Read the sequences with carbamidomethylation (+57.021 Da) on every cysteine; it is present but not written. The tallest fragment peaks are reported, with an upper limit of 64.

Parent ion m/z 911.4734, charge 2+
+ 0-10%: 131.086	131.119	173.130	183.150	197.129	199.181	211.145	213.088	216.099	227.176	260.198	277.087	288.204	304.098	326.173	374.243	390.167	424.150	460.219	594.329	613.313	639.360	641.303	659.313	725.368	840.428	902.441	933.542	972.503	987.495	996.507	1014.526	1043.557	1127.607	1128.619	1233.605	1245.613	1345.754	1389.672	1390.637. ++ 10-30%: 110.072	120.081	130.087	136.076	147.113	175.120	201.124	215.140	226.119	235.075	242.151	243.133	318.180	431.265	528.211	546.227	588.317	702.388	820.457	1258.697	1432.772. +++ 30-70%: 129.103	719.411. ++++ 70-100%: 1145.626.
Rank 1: LEM(ox)SSLPDLTPTFNKL
Probability: 0.99
Mods: oxidation on M3
Elemental formula: C81H132N18O27S
Intensity explained: 56%
Taxon: Homo sapiens
Precursor neutral mass: 1820.932 Da
Fragment ions:
- y10, 1145.626
- y6, 719.411
- immonium F, 120.081
- b2, 243.133
- y7, 820.457
- int. PTFNK, 588.317
- a2, 215.140
- b5-18, 546.227
- int. M(ox)S, 235.075
- int. SL, 201.124
- y11, 1258.697
- y13, 1432.772
- y6-17, 702.388
- b3, 390.167
- y12, 1345.754
- y10-18+i, 1128.619
- b3-64, 326.173
- int. LP, 211.145
- b6-18, 659.313
- int. PD, 213.088
- int. SL-28, 173.130
- int. EM(ox), 277.087
- y10-18, 1127.607
- y3, 374.243
- y2, 260.198
- int. LP-28, 183.150
- int. PTFN, 460.219
- y8, 933.542

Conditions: Species of origin: Homo sapiens. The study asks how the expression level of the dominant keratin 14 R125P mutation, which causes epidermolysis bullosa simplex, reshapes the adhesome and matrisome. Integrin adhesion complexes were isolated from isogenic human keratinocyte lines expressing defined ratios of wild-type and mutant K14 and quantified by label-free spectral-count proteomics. Sample conditions: material: integrin adhesion complexes from keratinocytes; time: 72 h culture; extract: DTBP-crosslinked integrin adhesion complex isolation, in-gel trypsin digestion. enzyme=trypsin. MS instrument: Q Exactive HF.